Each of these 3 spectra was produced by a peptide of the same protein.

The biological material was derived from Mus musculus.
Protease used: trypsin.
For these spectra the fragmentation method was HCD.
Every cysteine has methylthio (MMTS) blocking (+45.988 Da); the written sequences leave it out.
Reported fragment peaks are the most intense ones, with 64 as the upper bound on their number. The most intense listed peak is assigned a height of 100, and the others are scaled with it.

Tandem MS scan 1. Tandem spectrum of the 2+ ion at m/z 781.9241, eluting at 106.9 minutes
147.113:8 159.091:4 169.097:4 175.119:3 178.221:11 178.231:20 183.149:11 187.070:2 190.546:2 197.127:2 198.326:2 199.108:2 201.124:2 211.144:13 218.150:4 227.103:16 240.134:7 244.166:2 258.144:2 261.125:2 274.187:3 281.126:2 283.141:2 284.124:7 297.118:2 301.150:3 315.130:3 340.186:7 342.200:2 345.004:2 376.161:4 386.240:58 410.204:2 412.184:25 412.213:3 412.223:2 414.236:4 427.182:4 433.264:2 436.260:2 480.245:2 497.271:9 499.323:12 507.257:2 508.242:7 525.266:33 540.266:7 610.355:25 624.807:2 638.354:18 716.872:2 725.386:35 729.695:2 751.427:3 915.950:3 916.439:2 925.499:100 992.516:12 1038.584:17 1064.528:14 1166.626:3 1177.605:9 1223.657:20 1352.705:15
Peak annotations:
y9: 925.499
y4: 386.240
y14^2+: 725.386
b5: 525.266
int(PEGQ): 412.184
y6-H2O: 610.355
y12: 1223.657
b6: 638.354
y10: 1038.584
int(PE): 227.103
y13: 1352.705
b10: 1064.528
b2: 211.144
y5: 499.323
a2: 183.149
b11: 1177.605
a5: 497.271
y1: 147.113
int(PEG): 284.124
int(PAA): 240.134
b5-NH3: 508.242
b3: 340.186
int(PEAEL): 540.266
int(PEAE): 427.182
int(PA): 169.097
y2: 218.150
int(EGQ): 315.130
b5-H2O: 507.257
y14-NH3^2+: 716.872
int(PE-CO): 199.108
int(EGQ-H2O): 297.118
y2-NH3: 201.124
int(EG): 187.070
Possible identities: {"LPEGQLPEAELPAAK": "99%"}

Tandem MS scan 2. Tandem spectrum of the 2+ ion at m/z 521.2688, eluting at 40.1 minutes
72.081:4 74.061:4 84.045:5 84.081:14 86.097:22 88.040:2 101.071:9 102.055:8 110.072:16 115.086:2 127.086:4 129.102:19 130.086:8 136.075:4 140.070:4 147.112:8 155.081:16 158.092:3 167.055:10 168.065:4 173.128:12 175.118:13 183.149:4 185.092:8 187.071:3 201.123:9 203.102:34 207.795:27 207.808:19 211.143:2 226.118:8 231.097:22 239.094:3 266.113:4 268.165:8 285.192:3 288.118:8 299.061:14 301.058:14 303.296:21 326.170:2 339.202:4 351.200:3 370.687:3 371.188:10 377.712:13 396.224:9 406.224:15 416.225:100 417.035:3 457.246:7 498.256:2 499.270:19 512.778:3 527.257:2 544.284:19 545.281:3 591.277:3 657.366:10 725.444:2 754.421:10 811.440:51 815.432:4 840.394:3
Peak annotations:
y4: 416.225
y8: 811.440
a2: 203.102
L/I immonium: 86.097
b2: 231.097
y5: 544.284
int(GP): 155.081
y8^2+: 406.224
y7^2+: 377.712
y1: 175.118
y7: 754.421
y6: 657.366
Q immonium: 101.071
int(GPLQ): 396.224
int(GPL): 268.165
int(QP): 226.118
b3: 288.118
E immonium: 102.055
int(PS): 185.092
E-H2O immonium: 84.045
int(GP-CO): 127.086
int(PLQ): 339.202
a1: 74.061
int(PL-CO): 183.149
y1-NH3: 158.092
int(EG): 187.071
y5-NH3: 527.257
int(PL): 211.143
b5: 498.256
Possible identities: {"TEGPLQPSGR": "99%"}

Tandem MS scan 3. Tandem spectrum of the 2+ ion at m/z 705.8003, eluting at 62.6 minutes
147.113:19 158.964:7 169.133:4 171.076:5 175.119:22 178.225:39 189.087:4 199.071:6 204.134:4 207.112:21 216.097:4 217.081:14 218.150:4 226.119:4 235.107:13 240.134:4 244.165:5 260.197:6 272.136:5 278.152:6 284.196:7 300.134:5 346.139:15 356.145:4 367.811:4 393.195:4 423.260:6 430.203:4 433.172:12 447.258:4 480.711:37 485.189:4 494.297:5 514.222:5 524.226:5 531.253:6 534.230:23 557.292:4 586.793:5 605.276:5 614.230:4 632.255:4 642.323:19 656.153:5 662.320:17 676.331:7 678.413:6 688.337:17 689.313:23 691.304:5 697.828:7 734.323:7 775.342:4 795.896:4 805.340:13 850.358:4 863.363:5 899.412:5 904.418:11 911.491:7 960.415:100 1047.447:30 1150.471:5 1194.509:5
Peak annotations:
y8: 960.415
y8^2+: 480.711
y9: 1047.447
y1: 147.113
b3-H2O: 346.139
b2: 217.081
b4-H2O: 433.172
y6: 734.323
b2-H2O: 199.071
y5: 605.276
y10: 1194.509
y9^2+: 524.226
y7: 863.363
int(PEE): 356.145
a2: 189.087
int(PEEE): 485.189
y2: 218.150
int(PEEEE): 614.230
Possible identities: {"ESFSPEEEEEAK": "99%"}

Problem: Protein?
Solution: AHNAK nucleoprotein 2 (Ahnak2, A0A7N9VR94).